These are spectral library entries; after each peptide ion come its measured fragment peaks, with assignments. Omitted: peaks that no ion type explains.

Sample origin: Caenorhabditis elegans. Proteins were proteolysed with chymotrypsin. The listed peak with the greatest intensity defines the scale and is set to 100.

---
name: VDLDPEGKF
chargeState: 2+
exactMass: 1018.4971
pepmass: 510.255
mz_values: [102.055, 120.081, 166.086, 185.092, 186.124, 199.108, 201.123, 213.087, 215.103, 227.103, 229.118, 284.124, 294.181, 297.156, 315.167, 328.187, 342.130, 344.145, 351.203, 399.151, 412.219, 443.214, 462.234, 480.245, 559.287, 577.298, 674.315, 692.325, 805.409, 920.435]
intensity_values: [2, 9, 7, 2, 29, 7, 12, 4, 37, 25, 11, 13, 10, 4, 4, 3, 7, 9, 27, 4, 42, 3, 4, 7, 4, 100, 2, 11, 9, 16]
assignment: ["immonium E", "immonium F", "y1", "int DP-CO", "int GK", "int PE-CO", "int DL-CO", "int DP", "b2", "int PE", "int DL", "int PEG", "y2", "int EGK-H2O", "int EGK", "b3", "int DPE", "int DLD", "y3", "int DPEG", "int PEGK", "b4", "y4-H2O", "y4", "y5-H2O", "y5", "y6-H2O", "y6", "y7", "y8"]
Probability: 99%

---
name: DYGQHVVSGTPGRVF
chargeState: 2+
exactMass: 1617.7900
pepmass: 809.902
mz_values: [209.140, 237.135, 251.103, 279.098, 311.183, 323.147, 336.120, 336.204, 422.215, 464.178, 486.210, 558.304, 573.242, 575.331, 583.227, 601.237, 672.311, 676.378, 700.306, 715.388, 733.400, 771.378, 799.374, 802.421, 820.431, 886.406, 901.489, 919.499, 1000.557, 1018.569, 1026.466, 1044.475, 1137.617, 1155.627, 1340.708, 1354.652, 1503.773]
intensity_values: [9, 10, 17, 11, 2, 6, 3, 3, 3, 3, 3, 7, 19, 23, 4, 32, 13, 3, 24, 2, 19, 2, 9, 3, 56, 2, 6, 100, 2, 56, 2, 3, 3, 34, 6, 6, 7]
assignment: ["int HV-CO", "int HV", "a2", "b2", "int PGR", "int GQH", "b3", "int HVV", "int GQHV", "b4", "int YGQH", "y5-NH3", "a5", "y5", "b5-H2O", "b5", "a6", "y6", "b6", "y7-H2O", "y7", "a7", "b7", "y8-H2O", "y8", "b8", "y9-H2O", "y9", "y10-H2O", "y10", "b10-H2O", "b10", "y11-H2O", "y11", "y13", "b13", "y14"]
Probability: 99%

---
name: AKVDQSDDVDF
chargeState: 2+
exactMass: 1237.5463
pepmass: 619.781
mz_values: [120.081, 166.086, 187.108, 200.140, 203.066, 215.103, 231.062, 244.093, 263.103, 281.114, 281.197, 299.208, 318.094, 343.162, 414.236, 417.163, 430.194, 446.153, 525.269, 542.294, 629.325, 744.353, 841.371, 859.380, 930.456, 958.448, 1073.476]
intensity_values: [70, 100, 11, 20, 5, 16, 5, 13, 17, 64, 5, 15, 18, 6, 19, 4, 6, 9, 6, 10, 7, 15, 9, 82, 6, 14, 22]
assignment: ["immonium F", "y1", "int VD-CO", "b2", "int SD", "int VD", "int DD", "int DQ", "y2-H2O", "y2", "b3-H2O", "b3", "int SDD", "int VDQ", "b4", "int SDDV", "b8^2", "int DQSD", "b5-NH3", "b5", "b6", "b7", "b8-H2O", "b8", "a9", "b9", "b10"]
Probability: 99%

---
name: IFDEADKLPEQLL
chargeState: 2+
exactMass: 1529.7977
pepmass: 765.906
mz_values: [132.102, 233.165, 245.186, 261.160, 315.167, 316.115, 355.162, 355.235, 376.187, 392.147, 428.252, 431.142, 444.209, 463.184, 468.246, 477.235, 505.231, 576.272, 581.332, 599.342, 691.294, 801.380, 819.391, 914.466, 932.476, 1026.592, 1158.569, 1270.656]
intensity_values: [11, 100, 24, 32, 6, 21, 84, 17, 22, 15, 13, 15, 6, 15, 39, 7, 9, 6, 11, 44, 11, 14, 27, 19, 42, 7, 12, 9]
assignment: ["y1", "a2", "y2", "b2", "int ADK", "int DEA", "int PEQ", "y3-H2O", "b3", "int FDE", "int ADKL", "int DEAD", "int EADK", "int FDEA", "int LPEQ", "a4", "b4", "b5", "y5-H2O", "y5", "b6", "b7-H2O", "b7", "b8-H2O", "b8", "y9", "b10", "y11"]
Probability: 99%

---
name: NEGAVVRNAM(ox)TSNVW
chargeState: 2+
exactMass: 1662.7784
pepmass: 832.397
mz_values: [159.092, 205.097, 216.098, 226.082, 228.134, 244.093, 301.114, 304.166, 327.203, 372.151, 471.220, 488.214, 726.391, 883.471, 911.468, 994.504, 1058.505, 1129.574, 1193.567, 1296.630, 1332.633, 1360.629]
intensity_values: [22, 40, 55, 21, 19, 100, 60, 25, 30, 55, 17, 73, 18, 14, 21, 16, 31, 27, 17, 21, 14, 28]
assignment: ["immonium W", "y1", "a2", "b2-H2O", "int GAV", "b2", "b3", "y2", "int GAVV", "b4", "b5", "y4-NH3", "b7", "a9", "b9", "b10-CH4SO", "b10", "y10-CH4SO", "y10", "b13-CH4SO", "a13", "b13"]
Probability: 99%

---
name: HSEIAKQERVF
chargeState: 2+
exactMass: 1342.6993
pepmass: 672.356
mz_values: [197.104, 225.098, 354.142, 467.225, 540.281, 603.828, 678.360, 806.453, 877.492, 990.574, 1119.618, 1206.649]
intensity_values: [11, 52, 26, 16, 11, 18, 22, 37, 70, 43, 78, 100]
assignment: ["a2", "b2", "b3", "b4", "b9^2", "y10^2", "y5", "y6", "y7", "y8", "y9", "y10"]
Probability: 99%